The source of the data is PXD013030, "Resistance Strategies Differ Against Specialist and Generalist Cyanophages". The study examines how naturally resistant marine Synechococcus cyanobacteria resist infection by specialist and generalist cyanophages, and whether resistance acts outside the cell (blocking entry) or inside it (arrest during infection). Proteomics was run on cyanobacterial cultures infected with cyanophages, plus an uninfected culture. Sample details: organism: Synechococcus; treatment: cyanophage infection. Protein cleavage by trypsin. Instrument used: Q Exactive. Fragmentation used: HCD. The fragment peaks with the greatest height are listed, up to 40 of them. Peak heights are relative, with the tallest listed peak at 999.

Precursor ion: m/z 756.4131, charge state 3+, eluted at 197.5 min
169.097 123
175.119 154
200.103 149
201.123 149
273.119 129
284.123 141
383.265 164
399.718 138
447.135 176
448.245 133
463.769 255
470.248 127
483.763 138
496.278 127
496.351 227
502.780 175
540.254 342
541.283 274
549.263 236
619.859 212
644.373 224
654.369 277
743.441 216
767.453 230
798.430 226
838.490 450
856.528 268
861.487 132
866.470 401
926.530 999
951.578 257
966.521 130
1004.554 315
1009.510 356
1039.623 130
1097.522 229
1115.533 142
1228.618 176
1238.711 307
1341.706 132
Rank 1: not identified
Precursor neutral mass: 2266.217 Da